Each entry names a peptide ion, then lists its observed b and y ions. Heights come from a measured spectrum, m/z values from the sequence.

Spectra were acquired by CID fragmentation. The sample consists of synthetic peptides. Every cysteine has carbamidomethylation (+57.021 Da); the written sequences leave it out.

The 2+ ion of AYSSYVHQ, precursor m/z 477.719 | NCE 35
147.076 (4) y1
235.108 (35) b2
273.637 (1) y4 2+
284.135 (10) y2
317.153 (1) y5 2+
322.140 (10) b3
360.669 (3) y6 2+
383.204 (24) y3
404.685 (3) b7 2+
409.172 (2) b4
442.201 (4) y7 2+
546.267 (10) y4
572.235 (13) b5
633.299 (19) y5
671.304 (5) b6
720.331 (100) y6
808.362 (5) b7
883.394 (1) y7

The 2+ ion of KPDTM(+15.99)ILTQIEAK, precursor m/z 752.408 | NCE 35
218.150 (5) y2
226.155 (11) b2
341.182 (17) b3
347.193 (9) y3
401.737 (1) y7 2+
408.220 (3) b7 2+
442.230 (5) b4
458.279 (1) y8 2+
458.744 (4) b8 2+
460.277 (15) y4
522.773 (7) b9 2+
579.315 (5) b10 2+
582.321 (10) y10 2+
588.335 (17) y5
589.265 (9) b5
639.834 (5) y11 2+
643.837 (5) b11 2+
679.355 (23) b12 2+
688.361 (100) y12 2+
689.383 (48) y6
702.349 (20) b6
802.467 (54) y7
815.433 (14) b7
915.551 (20) y8
916.481 (22) b8
1044.539 (16) b9
1062.586 (16) y9
1157.623 (21) b10
1163.634 (51) y10
1278.661 (33) y11
1286.666 (42) b11
1357.703 (25) b12
1375.714 (18) y12

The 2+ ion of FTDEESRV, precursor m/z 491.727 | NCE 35
249.123 (34) b2
274.187 (4) y2
310.156 (1) y5 2+
361.219 (24) y3
364.150 (7) b3
367.669 (2) y6 2+
418.193 (5) y7 2+
433.188 (25) b7 2+
619.305 (14) y5
622.235 (5) b5
709.268 (1) b6
734.332 (100) y6
835.379 (11) y7
865.369 (4) b7

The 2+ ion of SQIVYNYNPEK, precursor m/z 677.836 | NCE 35
216.098 (34) b2
276.155 (2) y2
329.182 (45) b3
373.208 (27) y3
428.250 (27) b4
464.214 (1) y7 2+
487.251 (23) y4
513.748 (1) y8 2+
570.290 (8) y9 2+
591.314 (13) b5
634.320 (1) y10 2+
650.314 (19) y5
705.357 (5) b6
764.357 (36) y6
868.420 (9) b7
927.421 (100) y7
982.463 (12) b8
1026.489 (71) y8
1079.516 (1) b9
1139.573 (46) y9
1208.558 (3) b10

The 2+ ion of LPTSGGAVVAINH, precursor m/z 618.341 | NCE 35
211.144 (5) b2
270.120 (14) y2
312.192 (6) b3
362.211 (1) y7 2+
383.204 (9) y3
399.224 (4) b4
419.233 (1) y9 2+
454.241 (29) y4
456.245 (5) b5
513.267 (8) b6
513.272 (8) y11 2+
553.309 (56) y5
561.799 (100) y12 2+
584.304 (8) b7
652.378 (23) y6
683.372 (14) b8
723.415 (10) y7
780.436 (24) y8
782.441 (15) b9
837.458 (30) y9
853.478 (14) b10
924.490 (31) y10
966.562 (13) b11
1025.537 (31) y11
1080.605 (14) b12
1122.590 (2) y12

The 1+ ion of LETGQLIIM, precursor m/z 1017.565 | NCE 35
344.182 (1) b3
376.226 (1) y3
401.203 (1) b4
489.311 (1) y4
529.262 (8) b5
617.369 (1) y5
642.346 (32) b6
674.391 (1) y6
755.430 (100) b7
775.438 (14) y7
868.514 (88) b8
904.481 (1) y8

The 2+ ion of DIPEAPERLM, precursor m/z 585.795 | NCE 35
229.118 (1) b2
263.142 (1) y2
323.173 (1) y5 2+
326.171 (1) b3
419.243 (1) y3
423.213 (1) y7 2+
455.214 (1) b4
471.739 (100) y8 2+
511.269 (2) b9 2+
526.251 (5) b5
528.281 (1) y9 2+
548.286 (1) y4
623.304 (1) b6
645.339 (8) y5
716.376 (3) y6
752.346 (1) b7
845.419 (1) y7
908.447 (1) b8
942.471 (4) y8
1021.531 (1) b9

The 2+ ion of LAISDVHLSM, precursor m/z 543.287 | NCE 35
185.128 (31) b2
237.090 (7) y2
298.213 (15) b3
350.174 (3) y3
351.168 (1) y6 2+
368.703 (1) b7 2+
385.245 (7) b4
425.245 (2) b8 2+
451.226 (79) y8 2+
468.761 (13) b9 2+
487.233 (22) y4
500.271 (12) b5
586.302 (17) y5
599.340 (6) b6
701.329 (23) y6
736.399 (6) b7
788.361 (95) y7
849.483 (10) b8
901.445 (100) y8
936.515 (17) b9
972.482 (12) y9

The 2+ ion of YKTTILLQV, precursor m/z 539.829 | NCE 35
246.145 (34) y2
292.166 (24) b2
304.176 (1) b5 2+
359.229 (34) y3
393.213 (5) b3
417.260 (12) b7 2+
458.297 (1) y8 2+
472.313 (100) y4
481.289 (84) b8 2+
494.261 (13) b4
585.397 (9) y5
607.345 (90) b5
686.445 (3) y6
720.429 (57) b6
787.492 (22) y7
833.513 (74) b7
915.587 (2) y8
961.572 (21) b8

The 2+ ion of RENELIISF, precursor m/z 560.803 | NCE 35
166.086 (9) y1
253.118 (63) y2
265.122 (1) b4 2+
286.151 (1) b2
321.664 (1) b5 2+
366.202 (33) y3
378.206 (7) b6 2+
400.194 (1) b3
434.748 (33) b7 2+
478.264 (93) b8 2+
479.286 (5) y4
529.237 (3) b4
592.370 (2) y5
642.321 (11) b5
721.413 (1) y6
755.405 (70) b6
835.456 (1) y7
868.489 (100) b7
955.521 (19) b8

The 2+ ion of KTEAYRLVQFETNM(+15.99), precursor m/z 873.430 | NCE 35
280.096 (3) y2
359.193 (2) b3
381.144 (4) y3
430.230 (1) b4
481.277 (2) b8 2+
510.186 (2) y4
545.306 (6) b9 2+
577.287 (5) y9 2+
593.293 (8) b5
618.840 (3) b10 2+
657.255 (41) y5
683.362 (11) b11 2+
694.337 (8) y11 2+
733.886 (14) b12 2+
749.394 (11) b6
758.859 (16) y12 2+
785.313 (13) y6
790.907 (100) b13 2+
809.383 (81) y13 2+
862.478 (5) b7
884.382 (2) y7
961.547 (20) b8
997.466 (5) y8
1089.605 (17) b9
1153.567 (3) y9
1236.674 (11) b10
1316.630 (4) y10
1365.716 (10) b11
1387.667 (3) y11
1466.764 (4) b12
1516.710 (2) y12
1580.807 (3) b13
1617.758 (2) y13

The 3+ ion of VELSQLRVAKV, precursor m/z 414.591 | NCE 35
118.086 (1) y1
159.113 (1) y3 2+
229.118 (12) b2
246.181 (1) y2
286.698 (1) y5 2+
317.218 (1) y3
342.202 (1) b3
343.240 (1) y6 2+
407.269 (1) y7 2+
429.234 (1) b4
450.785 (7) y8 2+
463.277 (1) b8 2+
507.327 (100) y9 2+
557.293 (1) b5
562.843 (4) b10 2+
571.848 (13) y10 2+
572.388 (10) y5
670.377 (1) b6
685.472 (1) y6
813.531 (1) y7
826.478 (1) b7
900.562 (1) y8
925.547 (1) b8
996.584 (1) b9